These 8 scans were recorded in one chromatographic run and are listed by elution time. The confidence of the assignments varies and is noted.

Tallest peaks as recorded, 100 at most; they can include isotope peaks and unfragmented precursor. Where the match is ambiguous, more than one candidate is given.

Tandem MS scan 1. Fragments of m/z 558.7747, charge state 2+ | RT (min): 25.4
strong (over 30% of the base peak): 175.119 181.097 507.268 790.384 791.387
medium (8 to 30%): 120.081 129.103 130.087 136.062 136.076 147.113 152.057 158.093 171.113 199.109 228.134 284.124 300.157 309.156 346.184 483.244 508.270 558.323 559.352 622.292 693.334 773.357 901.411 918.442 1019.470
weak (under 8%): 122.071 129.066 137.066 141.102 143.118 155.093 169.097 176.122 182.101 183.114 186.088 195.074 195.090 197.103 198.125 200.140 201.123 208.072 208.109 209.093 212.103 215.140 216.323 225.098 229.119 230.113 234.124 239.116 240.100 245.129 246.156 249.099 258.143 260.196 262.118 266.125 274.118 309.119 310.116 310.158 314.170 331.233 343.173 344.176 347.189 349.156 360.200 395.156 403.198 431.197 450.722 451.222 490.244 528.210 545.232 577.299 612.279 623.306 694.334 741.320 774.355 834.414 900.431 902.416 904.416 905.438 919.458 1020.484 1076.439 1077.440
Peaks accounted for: 120.08: imm F, 141.10: int. PA-28, 158.09: y1-17, 169.10: int. PA, 171.11: a2, 175.12: y1, 176.12: y1 iso1, 181.10: b2-18, 182.10: b2-18 iso1, 186.09: int. NA, 199.11: b2, 212.10: int. TQ-18, 230.11: int. TQ, 234.12: int. FN-28, 246.16: y2, 262.12: int. FN, 284.12: int. PAD, 309.16: b3-18, 310.16: b3-18 iso1, 343.17: y3-17, 344.18: y3-17 iso1, 360.20: y3, 450.72: y8-18(2+), 451.22: y8-18(2+) iso1, 490.24: y4-17, 507.27: y4, 508.27: y4 iso1, 545.23: int. PADFN, 622.29: y5, 693.33: y6, 694.33: y6 iso1, 773.36: y7-17, 774.36: y7-17 iso1, 790.38: y7, 791.39: y7 iso1, 900.43: y8-18, 901.41: y8-17, 902.42: y8-17 iso1, 918.44: y8
ID: PTQPADFNAR (confident)
Modified residues: none | Matched intensity: 58%

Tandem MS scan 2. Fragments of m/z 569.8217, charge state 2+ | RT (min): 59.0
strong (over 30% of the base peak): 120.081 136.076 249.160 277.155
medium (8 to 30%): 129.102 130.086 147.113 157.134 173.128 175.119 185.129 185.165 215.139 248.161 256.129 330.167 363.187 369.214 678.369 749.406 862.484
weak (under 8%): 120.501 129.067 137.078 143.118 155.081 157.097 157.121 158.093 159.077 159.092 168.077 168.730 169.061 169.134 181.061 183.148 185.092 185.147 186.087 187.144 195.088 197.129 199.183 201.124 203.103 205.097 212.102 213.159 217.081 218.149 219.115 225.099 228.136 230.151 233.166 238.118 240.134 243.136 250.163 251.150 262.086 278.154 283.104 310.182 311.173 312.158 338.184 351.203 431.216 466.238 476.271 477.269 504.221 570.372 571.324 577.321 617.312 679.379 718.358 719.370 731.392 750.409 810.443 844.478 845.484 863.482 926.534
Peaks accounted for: 129.10: y1-18, 130.09: y1-17, 136.08: imm Y, 137.08: imm Y iso1, 147.11: y1, 157.13: int. IA-28, 185.09: int. TT-18, 185.13: int. IA, 187.14: int. TL-28, 197.13: int. TL-18, 203.10: int. TT, 215.14: int. TL, 217.08: int. DT, 230.15: y2-18, 248.16: y2, 249.16: a2, 250.16: a2 iso1, 277.16: b2, 312.16: int. TLD-18, 330.17: int. TLD, 363.19: y3, 431.22: int. TTLD, 476.27: y4, 577.32: y5, 678.37: y6, 731.39: y7-18, 749.41: y7, 750.41: y7 iso1, 844.48: y8-18, 845.48: y8-18 iso1, 862.48: y8, 863.48: y8 iso1
ID: IYIATTLDTK (confident)
Modified residues: none | Matched intensity: 63% | Specificity: one end was not made by the enzyme

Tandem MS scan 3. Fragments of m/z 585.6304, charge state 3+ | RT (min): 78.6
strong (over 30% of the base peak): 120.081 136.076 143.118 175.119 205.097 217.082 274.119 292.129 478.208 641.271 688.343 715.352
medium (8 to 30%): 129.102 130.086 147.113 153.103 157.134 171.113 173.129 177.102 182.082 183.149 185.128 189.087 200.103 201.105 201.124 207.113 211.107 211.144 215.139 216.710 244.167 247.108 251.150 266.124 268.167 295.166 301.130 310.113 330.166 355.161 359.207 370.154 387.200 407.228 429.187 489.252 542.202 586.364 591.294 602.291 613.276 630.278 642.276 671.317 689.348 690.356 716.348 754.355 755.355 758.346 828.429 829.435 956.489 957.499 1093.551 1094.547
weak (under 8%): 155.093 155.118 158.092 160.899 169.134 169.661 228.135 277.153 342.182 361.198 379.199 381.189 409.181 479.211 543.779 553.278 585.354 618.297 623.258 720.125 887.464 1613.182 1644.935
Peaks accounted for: 158.09: y1-17, 175.12: y1, 268.17: int. PLG, 310.11: int. HGD, 370.15: b3, 409.18: int. HGDV, 478.21: y4, 479.21: y4 iso1, 542.20: b5, 591.29: y5, 613.28: a6, 623.26: b6-18, 641.27: b6, 642.28: b6 iso1, 671.32: y6-17, 688.34: y6, 689.35: y6 iso1, 690.36: y6 iso2, 754.36: b7, 755.36: b7 iso1
ID: TMHGDVILAQPLGMDR isolated at M+1 (confident)
Modified residues: none | Matched intensity: 27%

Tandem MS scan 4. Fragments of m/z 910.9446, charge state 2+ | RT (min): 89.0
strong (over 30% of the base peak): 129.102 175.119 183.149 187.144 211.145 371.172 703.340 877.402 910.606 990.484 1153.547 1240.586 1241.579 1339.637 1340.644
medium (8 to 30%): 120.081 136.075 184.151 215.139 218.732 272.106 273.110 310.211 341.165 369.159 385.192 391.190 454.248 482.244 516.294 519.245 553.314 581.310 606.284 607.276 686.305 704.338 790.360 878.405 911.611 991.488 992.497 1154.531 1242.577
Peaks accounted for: 136.08: imm Y, 175.12: y1, 183.15: int. PI-28, 184.15: int. PI-28 iso1, 211.15: int. PI, 272.11: b2, 273.11: b2 iso1, 310.21: int. PIV, 341.17: a3, 369.16: b3, 391.19: y3, 454.25: a4, 482.24: b4, 553.31: a5, 581.31: b5, 606.28: y6, 686.31: y7-17, 703.34: y7, 704.34: y7 iso1, 790.36: y8, 877.40: y9, 878.41: y9 iso1, 990.48: y10, 991.49: y10 iso1, 992.50: y10 iso2, 1153.55: y11, 1240.59: y12, 1241.58: y12 iso1, 1242.58: y12 iso2, 1339.64: y13, 1340.64: y13 iso1
ID: C(+39.99)KPIVSYLSSPGGTSER (leaning)

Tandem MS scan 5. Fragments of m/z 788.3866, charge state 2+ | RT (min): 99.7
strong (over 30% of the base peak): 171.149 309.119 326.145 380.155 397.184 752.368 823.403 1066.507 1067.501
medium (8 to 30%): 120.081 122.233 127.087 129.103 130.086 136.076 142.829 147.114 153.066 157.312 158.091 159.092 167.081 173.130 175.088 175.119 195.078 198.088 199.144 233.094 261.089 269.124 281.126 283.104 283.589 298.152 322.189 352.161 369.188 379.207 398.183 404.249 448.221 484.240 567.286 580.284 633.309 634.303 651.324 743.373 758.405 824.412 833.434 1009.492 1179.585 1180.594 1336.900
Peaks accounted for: 120.08: imm F, 127.09: a1, 158.09: y1-17, 159.09: imm W, 175.12: y1, 195.08: b2-17, 298.15: a3, 309.12: b3-17, 322.19: y2, 326.15: b3, 369.19: a4, 379.21: y3, 380.16: b4-17, 397.18: b4, 567.29: b6, 580.28: y6, 633.31: y7-18, 634.30: y7-17, 651.32: y7, 752.37: y8, 823.40: y9, 824.41: y9 iso1, 1009.49: y10, 1066.51: y11, 1067.50: y11 iso1, 1179.59: y12, 1180.59: y12 iso1
ID: (+26.02)-QGNALGWATAGGSGFR (fairly confident)
Modified residues: an acetaldehyde adduct on the N-terminus | Matched intensity: 66%

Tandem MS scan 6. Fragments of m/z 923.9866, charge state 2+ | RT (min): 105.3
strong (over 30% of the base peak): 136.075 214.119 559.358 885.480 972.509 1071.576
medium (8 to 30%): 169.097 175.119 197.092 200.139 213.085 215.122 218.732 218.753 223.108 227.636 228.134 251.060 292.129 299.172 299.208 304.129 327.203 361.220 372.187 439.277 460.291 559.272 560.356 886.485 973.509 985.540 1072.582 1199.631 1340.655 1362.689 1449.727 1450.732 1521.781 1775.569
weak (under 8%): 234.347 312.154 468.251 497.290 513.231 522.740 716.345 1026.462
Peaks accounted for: 136.08: imm Y, 175.12: y1, 197.09: b2-17, 200.14: int. NI-28, 214.12: b2, 215.12: b2 iso1, 228.13: int. NI, 292.13: int. YQ, 299.17: int. NIA, 299.21: a3, 327.20: b3, 361.22: y3, 460.29: y4, 468.25: b5-17, 559.36: y5, 885.48: y8, 886.49: y8 iso1, 972.51: y9, 973.51: y9 iso1, 1071.58: y10, 1072.58: y10 iso1, 1199.63: y11, 1362.69: y12, 1449.73: y13, 1450.73: y13 iso1
ID: VNIASYQVSPNDVVSVR (confident)
Modified residues: none | Matched intensity: 74% | Specificity: one end was not made by the enzyme

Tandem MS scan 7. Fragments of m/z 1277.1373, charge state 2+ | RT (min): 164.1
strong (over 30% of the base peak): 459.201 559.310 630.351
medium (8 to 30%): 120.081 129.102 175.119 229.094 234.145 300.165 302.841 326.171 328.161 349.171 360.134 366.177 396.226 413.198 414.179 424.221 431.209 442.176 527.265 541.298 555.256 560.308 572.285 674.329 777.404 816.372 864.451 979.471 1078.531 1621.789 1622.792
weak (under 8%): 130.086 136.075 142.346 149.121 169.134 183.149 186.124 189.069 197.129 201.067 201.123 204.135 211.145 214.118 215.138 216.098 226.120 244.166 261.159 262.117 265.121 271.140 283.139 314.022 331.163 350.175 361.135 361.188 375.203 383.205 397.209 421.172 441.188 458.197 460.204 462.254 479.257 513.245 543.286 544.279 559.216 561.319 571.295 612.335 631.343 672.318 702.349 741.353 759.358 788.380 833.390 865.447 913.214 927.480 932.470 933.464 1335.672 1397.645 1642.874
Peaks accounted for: 120.08: imm F, 129.10: y1-18, 130.09: y1-17, 183.15: int. PL-28, 186.12: int. NV-28, 189.07: b2, 201.12: int. SI, 211.15: int. PL, 214.12: int. NV, 216.10: int. GTG, 229.09: int. GGN, 234.15: y2, 261.16: int. IF, 262.12: int. FN, 271.14: int. GNV, 326.17: int. PLD, 328.16: int. GGNV, 331.16: y3-18, 349.17: y3, 350.18: y3 iso1, 360.13: b4, 361.14: b4 iso1, 361.19: int. FNV, 375.20: int. IFN, 397.21: int. APLD, 421.17: int. DSFA, 431.21: a5, 441.19: b5-18, 442.18: b5-17, 459.20: b5, 460.20: b5 iso1, 462.25: y4, 541.30: y5-18, 555.26: b6-17, 559.31: y5, 560.31: y5 iso1, 572.29: b6, 612.34: y6-18, 630.35: y6, 777.40: y7, 816.37: b8-17, 833.39: b8, 864.45: y8, 865.45: y8 iso1, 932.47: b9, 979.47: y9, 1078.53: y10, 1335.67: y13, 1621.79: y17, 1622.79: y17 iso1
ID: MGGNVIFNVGTGAGSIVDSFAPLDSK (confident)
Modified residues: none | Matched intensity: 70% | Specificity: one end was not made by the enzyme

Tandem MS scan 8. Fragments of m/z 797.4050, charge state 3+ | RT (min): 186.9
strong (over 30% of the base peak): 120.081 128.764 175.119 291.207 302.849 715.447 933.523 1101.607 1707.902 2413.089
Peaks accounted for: 120.08: imm F, 175.12: y1, 715.45: y6, 933.52: y8, 1101.61: y10
ID: N(+0.98)GLSNFLGNLEEPASMLNSILR (doubtful) or NGLSNFLGN(+0.98)LEEPASMLNSILR (doubtful) or NGLSN(+0.98)FLGNLEEPASMLNSILR (doubtful)

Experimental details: The study covers Candida albicans and Proteus mirabilis HI4320. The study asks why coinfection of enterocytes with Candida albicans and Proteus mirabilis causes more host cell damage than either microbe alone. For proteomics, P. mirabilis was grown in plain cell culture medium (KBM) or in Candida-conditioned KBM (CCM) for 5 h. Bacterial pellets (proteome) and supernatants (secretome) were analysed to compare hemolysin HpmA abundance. Conditions of this sample: strain: HI4320; medium: KBM cell culture medium; treatment: none (unconditioned medium); time: 5 h. Digestion protease: trypsin. Instrument for these spectra: Q Exactive HF.